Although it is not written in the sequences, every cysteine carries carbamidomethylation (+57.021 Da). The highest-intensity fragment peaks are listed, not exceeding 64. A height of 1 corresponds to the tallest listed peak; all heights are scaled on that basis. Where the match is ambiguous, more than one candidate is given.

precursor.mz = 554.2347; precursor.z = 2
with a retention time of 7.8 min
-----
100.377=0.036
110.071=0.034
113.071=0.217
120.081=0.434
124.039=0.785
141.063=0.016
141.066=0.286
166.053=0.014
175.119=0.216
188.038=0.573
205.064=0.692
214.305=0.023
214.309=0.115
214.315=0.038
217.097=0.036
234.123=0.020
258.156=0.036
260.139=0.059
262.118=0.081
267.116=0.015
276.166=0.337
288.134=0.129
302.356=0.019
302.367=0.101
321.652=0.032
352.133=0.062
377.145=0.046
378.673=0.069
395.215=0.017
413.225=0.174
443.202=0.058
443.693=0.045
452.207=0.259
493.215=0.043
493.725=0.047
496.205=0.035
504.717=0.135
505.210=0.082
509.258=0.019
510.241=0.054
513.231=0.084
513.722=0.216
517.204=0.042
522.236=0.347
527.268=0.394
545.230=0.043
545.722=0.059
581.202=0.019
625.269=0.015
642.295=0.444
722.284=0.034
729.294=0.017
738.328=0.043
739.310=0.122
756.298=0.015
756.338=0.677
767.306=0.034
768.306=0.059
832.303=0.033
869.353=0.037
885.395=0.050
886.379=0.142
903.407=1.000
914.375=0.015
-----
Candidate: GM(+15.99)FNDNHTR
Confidence in the match: 99%
Formula: C44H66N16O16S | Explained intensity: 70% | Cleavages seen: 7 of 8 | Observed mass: 1106.455 Da | Residues the ladder does not order: G1-M2
Marked peaks:
- 903.407: y7
- 205.064: b2
- 756.338: y6
- 642.295: y5
- 120.081: Imm-F
- 527.268: y4
- 522.236: precursor-64^2
- 276.166: y2
- 141.066: b2-64
- 452.207: y7^2
- 175.119: y1
- 413.225: y3
- 886.379: y7-17
- 288.134: b3-64
- 739.310: y6-17
- 262.118: FN internal
- 378.673: y6^2
- 352.133: b3
- 768.306: b7-64
- 545.722: precursor-17^2
- 443.202: y7-18^2
- 510.241: y4-17
- 885.395: y7-18
- 377.145: FND internal
- 443.693: y7-17^2
- 545.230: precursor-18^2
- 738.328: y6-18
- 517.204: b5-64
- 869.353: b8-64
- 258.156: y2-18
- 110.071: Imm-H
- 832.303: b7
- 321.652: y5^2
- 234.123: FN-28 internal
- 509.258: y4-18
- 581.202: b5
- 395.215: y3-18
- 625.269: y5-17

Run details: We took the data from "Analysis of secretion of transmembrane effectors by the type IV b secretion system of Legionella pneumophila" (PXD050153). The sample originates from Legionella pneumophila. Enzyme used for proteolysis: trypsin. Instrument used: Q Exactive. Fragmentation used: HCD.